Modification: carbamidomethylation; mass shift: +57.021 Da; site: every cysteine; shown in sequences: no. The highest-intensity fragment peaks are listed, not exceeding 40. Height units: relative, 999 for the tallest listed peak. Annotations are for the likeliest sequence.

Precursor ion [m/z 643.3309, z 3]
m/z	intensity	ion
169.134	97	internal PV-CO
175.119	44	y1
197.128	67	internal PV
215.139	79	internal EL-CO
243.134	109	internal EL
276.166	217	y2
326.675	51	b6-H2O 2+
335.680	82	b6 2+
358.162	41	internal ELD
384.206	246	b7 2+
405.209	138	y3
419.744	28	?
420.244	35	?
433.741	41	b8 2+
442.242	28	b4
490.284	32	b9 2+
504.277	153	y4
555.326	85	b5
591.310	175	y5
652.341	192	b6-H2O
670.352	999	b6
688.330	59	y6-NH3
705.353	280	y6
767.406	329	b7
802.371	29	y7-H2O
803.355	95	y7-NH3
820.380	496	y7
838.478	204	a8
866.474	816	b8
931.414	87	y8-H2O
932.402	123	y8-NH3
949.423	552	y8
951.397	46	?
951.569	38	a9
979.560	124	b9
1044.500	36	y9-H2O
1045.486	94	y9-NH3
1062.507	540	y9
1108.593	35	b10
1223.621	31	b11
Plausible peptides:
- VRGELDPVLEDNSVETR [secure, 99%]
Theoretical neutral mass: 1926.9647 Da
Precursor error: +3.2 ppm
Share of listed intensity explained: 98%
Backbone bonds with an ion: 13 of 16
Source protein: Latent-transforming growth factor beta-binding protein 2 (Ltbp2, O08999)
Species: Mus musculus
Observed mass: 1926.971 Da
Order taken from the database: V1-E4

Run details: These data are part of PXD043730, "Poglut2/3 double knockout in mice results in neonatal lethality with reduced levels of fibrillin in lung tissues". Taxonomy: Mus musculus. The protease here was trypsin. MS/MS on Q Exactive, fragmentation by HCD.